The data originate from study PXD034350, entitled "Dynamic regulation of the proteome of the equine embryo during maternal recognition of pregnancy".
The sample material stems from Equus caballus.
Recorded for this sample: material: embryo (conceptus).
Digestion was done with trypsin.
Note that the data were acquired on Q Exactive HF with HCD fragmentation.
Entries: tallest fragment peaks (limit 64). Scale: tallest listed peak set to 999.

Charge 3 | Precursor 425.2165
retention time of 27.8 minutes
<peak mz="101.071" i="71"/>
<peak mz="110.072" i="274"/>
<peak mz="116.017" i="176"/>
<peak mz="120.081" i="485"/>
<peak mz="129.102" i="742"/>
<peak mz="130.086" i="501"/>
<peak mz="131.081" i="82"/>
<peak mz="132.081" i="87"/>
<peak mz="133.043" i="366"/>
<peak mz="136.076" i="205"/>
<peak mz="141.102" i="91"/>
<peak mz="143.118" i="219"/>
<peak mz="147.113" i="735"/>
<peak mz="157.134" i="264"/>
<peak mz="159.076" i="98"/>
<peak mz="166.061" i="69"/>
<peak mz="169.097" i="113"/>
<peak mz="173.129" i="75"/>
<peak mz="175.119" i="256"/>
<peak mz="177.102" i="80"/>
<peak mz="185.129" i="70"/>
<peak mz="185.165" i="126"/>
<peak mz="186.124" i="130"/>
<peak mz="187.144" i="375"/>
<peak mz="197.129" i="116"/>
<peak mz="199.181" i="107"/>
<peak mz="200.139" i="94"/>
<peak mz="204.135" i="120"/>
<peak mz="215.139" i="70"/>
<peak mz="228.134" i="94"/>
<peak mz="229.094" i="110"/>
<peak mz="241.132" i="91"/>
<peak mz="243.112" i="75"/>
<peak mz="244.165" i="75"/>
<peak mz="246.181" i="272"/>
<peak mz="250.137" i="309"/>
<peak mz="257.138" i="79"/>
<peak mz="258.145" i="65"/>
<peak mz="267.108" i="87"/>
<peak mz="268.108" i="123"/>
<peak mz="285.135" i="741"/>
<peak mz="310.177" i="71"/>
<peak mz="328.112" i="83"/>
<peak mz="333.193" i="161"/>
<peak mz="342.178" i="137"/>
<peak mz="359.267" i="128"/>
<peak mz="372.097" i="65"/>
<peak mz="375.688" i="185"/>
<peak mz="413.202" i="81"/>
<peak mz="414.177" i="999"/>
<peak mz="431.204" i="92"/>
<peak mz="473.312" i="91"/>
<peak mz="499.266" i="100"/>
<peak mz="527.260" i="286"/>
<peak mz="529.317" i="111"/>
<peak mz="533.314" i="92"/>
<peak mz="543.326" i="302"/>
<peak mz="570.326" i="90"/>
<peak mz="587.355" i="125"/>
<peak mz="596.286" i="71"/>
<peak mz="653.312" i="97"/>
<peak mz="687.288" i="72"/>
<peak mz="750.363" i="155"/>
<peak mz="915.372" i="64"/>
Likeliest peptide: FHEIC[+57.0215]NNLVK
Conf.: 0.99
PTMs: carbamidomethylation on C5; Molecular formula: C56H88N16O16S; Calculated mass: 1272.6285 Da; Cleavages seen: 8 of 9; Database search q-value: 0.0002; Precursor neutral mass: 1272.628 Da
Peak annotations:
mz,ion
414.177,b3
129.102,y1-H2O
285.135,b2
147.113,y1
130.086,y1-NH3
120.081,imm. F
133.043,imm. C(cam)
527.260,b4
110.072,imm. H
246.181,y2
342.178,internal NNL
359.267,y3
587.355,y5
229.094,internal NN
499.266,a4
228.134,internal NL
200.139,internal NL-CO
473.312,y4
570.326,y5-NH3
267.108,internal HE
257.138,a2
687.288,b5
915.372,b7